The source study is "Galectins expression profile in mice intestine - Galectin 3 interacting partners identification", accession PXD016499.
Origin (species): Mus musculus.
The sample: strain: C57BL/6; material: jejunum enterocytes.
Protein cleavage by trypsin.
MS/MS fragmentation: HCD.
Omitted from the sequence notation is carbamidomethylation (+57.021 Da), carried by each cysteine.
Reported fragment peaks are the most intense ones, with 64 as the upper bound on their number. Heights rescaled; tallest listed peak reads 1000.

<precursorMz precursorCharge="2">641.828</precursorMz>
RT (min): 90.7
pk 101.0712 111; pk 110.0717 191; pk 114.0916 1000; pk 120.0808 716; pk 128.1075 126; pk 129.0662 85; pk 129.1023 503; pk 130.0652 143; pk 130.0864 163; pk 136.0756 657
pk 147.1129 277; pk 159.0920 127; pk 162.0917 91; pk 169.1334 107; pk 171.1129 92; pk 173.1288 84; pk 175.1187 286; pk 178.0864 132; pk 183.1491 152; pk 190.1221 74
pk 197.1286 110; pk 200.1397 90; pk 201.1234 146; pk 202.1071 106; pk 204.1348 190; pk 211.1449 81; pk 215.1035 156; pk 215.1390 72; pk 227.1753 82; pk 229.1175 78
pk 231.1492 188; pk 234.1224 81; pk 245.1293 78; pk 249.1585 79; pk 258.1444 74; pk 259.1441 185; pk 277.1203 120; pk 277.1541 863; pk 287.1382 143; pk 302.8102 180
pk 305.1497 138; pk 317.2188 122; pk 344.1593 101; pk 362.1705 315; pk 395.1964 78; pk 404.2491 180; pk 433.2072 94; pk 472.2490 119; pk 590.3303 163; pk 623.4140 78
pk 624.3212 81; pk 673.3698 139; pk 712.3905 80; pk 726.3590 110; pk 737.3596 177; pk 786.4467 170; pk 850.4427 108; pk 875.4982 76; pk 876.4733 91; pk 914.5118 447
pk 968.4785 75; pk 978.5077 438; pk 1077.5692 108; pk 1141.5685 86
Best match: (ac)-VYGALM(ox)WSLGK
Confidence in the match: 85%
Mods: acetylation on the N-terminus and oxidation on M6
Elemental formula: C60H91N13O16S
Backbone bonds with an ion: 10 of 10
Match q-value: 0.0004
Neutral mass: 1281.641 Da
Order not shown by the fragments: none
Explained peaks: internal-GA-28 at 101.07, a1 at 114.09, internal-GA at 129.07, y1-18 at 129.10, y1-17 at 130.09, imm. Y at 136.08, y1 at 147.11, imm. W at 159.09, internal-LG at 171.11, internal-SL-28 at 173.13, internal-SL at 201.12, y2 at 204.13, internal-SLG at 258.14, a2 at 277.15, b2-18 at 287.14, b2 at 305.15, y3 at 317.22, b3-18 at 344.16, b3 at 362.17, y4 at 404.25, b4 at 433.21, y5 at 590.33, y6-64 at 673.37, y6 at 737.36, y7-64 at 786.45, y7 at 850.44, y9-64 at 914.51, y9 at 978.51, y10-64 at 1077.57, y10 at 1141.57